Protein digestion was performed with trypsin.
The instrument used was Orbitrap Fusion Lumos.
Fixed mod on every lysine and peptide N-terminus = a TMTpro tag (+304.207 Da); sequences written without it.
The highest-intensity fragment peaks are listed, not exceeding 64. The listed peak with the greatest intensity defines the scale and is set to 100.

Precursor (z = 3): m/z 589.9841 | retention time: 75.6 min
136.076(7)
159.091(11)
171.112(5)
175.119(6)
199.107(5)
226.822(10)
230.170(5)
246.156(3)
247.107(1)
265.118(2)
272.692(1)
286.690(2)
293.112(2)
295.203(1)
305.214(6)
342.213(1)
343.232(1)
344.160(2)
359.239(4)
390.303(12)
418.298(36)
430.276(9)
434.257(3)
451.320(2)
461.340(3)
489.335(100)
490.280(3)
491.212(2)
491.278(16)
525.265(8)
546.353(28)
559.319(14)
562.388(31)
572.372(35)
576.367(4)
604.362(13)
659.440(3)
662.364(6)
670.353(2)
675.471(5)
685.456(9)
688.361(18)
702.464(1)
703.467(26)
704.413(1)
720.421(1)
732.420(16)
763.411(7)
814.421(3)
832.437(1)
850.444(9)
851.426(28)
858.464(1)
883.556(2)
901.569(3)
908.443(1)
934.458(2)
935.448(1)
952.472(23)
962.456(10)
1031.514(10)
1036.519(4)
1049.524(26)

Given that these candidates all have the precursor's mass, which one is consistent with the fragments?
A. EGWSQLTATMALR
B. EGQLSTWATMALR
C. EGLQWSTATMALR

Selected: C, EGLQWSTATMALR. b and y ions matched to peaks: 7 for A, 8 for B and 11 for C.

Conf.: 99%
Peak annotations: immonium W at 159.091, y(1) at 175.119, intact tag at 305.214, y(3)-NH3 at 342.213, y(3) at 359.239, b(1) at 434.257, y(4) at 490.280, b(2) at 491.278, a(3) at 576.367, b(3) at 604.362, y(6) at 662.364, b(4) at 732.420, y(7) at 763.411, y(8)-H2O at 832.437, y(8) at 850.444, y(9) at 1036.519